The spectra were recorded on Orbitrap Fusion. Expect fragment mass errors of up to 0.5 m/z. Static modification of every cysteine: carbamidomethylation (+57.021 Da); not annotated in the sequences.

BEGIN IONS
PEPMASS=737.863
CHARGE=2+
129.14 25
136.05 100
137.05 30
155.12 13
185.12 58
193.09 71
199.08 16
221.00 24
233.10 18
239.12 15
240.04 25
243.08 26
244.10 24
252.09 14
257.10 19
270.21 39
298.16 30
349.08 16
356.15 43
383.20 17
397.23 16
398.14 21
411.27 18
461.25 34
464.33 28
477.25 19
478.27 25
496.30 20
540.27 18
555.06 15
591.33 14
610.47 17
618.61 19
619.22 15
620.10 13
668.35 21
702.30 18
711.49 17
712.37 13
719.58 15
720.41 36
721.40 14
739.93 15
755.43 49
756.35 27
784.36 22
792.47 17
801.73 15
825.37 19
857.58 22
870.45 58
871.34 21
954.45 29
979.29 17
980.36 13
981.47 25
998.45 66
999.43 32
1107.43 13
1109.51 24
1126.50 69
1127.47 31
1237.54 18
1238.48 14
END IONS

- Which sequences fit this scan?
  GYQQQDSQELLR(+10.01)
Probability correct: 99%

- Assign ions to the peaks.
  immonium Y (136.05), a_2 (193.09), y_9 (1126.50), y_8 (998.45), y_7 (870.45), y_1 (185.12), y_6 (755.43), b_6 (720.41), y_8 M+1 (999.43), y_9 M+1 (1127.47), y_2 (298.16), y_6 M+1 (756.35), y_8-NH3 (981.47), b_2 (221.00), y_9-NH3 (1109.51), y_7 M+1 (871.34), y_5 (668.35), b_4 (477.25), y_3 (411.27), b_6-H2O (702.30), y_4 (540.27), y_10-NH3 (1237.54), b_3 (349.08), y_10-NH3 M+1 (1238.48), b_6 M+1 (721.40)

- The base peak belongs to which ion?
  m/z 136.05 is assigned as immonium Y, that is, the immonium ion of tyrosine.

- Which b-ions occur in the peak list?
  b2, b3, b4 and b6.